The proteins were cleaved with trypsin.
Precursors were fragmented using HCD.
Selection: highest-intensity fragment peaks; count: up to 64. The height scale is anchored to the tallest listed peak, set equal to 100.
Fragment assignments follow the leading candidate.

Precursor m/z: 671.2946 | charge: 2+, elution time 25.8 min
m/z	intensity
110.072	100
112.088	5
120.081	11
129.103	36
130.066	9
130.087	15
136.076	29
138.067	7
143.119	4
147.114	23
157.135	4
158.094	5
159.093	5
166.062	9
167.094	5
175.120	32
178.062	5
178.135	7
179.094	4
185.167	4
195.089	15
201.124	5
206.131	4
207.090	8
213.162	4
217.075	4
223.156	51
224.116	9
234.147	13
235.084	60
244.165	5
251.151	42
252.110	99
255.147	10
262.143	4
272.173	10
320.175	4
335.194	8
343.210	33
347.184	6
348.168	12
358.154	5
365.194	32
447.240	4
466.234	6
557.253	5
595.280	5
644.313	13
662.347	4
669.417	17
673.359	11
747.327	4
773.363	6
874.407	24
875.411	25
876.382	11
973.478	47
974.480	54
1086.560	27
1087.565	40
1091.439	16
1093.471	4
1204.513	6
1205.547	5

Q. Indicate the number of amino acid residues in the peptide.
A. 11 residues long.

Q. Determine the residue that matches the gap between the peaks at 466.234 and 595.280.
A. For a gap of 129.046, the match is glutamate (E), with residue mass 129.043.

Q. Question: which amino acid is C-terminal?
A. K, lysine.

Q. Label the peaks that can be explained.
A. 110.072 imm H | 129.103 y1-H2O | 130.087 y1-NH3 | 136.076 imm Y | 147.114 y1 | 223.156 a2 | 234.147 y2 | 251.151 b2 | 320.175 b3-H2O | 335.194 y3 | 466.234 y4 | 595.280 y5 | 747.327 b6 | 1091.439 y9 | 1204.513 y10

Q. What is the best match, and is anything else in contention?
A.
1. HLSMYDEMTSK (prob. 0.99)